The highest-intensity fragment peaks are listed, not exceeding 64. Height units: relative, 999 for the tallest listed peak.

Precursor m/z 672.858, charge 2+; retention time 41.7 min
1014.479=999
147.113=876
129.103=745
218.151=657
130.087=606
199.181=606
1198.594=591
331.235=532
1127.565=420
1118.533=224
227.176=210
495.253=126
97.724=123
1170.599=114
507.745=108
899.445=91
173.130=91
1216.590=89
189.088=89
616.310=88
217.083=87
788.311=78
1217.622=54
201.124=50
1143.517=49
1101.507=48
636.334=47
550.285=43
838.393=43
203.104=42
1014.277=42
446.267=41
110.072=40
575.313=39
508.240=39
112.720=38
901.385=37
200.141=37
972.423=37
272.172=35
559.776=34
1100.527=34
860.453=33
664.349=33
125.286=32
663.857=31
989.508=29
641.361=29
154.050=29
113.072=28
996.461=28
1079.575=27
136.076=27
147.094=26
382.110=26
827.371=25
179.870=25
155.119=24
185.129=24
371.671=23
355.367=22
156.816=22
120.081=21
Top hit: IIEEREEDLAK (prob. 99%)
Modifications: none | Molecular formula: C57H97N15O22 | Calculated mass: 1343.6933 Da | Bond coverage: 10 of 10 | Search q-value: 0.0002
Peak labels: 147.11 (y1), 218.15 (y2), 331.24 (y3), 446.27 (y4), 575.31 (y5), 860.45 (y7), 989.51 (y8), 495.25 (y8²⁺), 1118.53 (y9), 559.78 (y9²⁺), 616.31 (y10²⁺), 227.18 (b2), 641.36 (b5), 899.45 (b7), 1014.48 (b8), 507.75 (b8²⁺), 1127.57 (b9), 1198.59 (b10), 129.10 (y1-H2O), 130.09 (y1-NH3), 200.14 (y2-H2O), 201.12 (y2-NH3), 1100.53 (y9-H2O), 1101.51 (y9-NH3), 996.46 (b8-H2O), 199.18 (a2), 1170.60 (a10), 663.86 (prec-H2O²⁺), 664.35 (prec-NH3²⁺), 185.13 (int. LA)

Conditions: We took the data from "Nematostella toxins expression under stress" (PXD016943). The analysed material came from Nematostella vectensis. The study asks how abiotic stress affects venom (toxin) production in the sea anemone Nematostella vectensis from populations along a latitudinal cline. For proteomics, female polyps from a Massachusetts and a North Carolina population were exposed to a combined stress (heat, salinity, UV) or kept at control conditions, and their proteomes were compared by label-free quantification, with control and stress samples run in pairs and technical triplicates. Sample conditions: material: whole polyps (3 females pooled); strain: North Carolina population; treatment: control (20 °C, normal conditions). Protein cleavage by trypsin. Instrument: Q Exactive (fragmentation by HCD).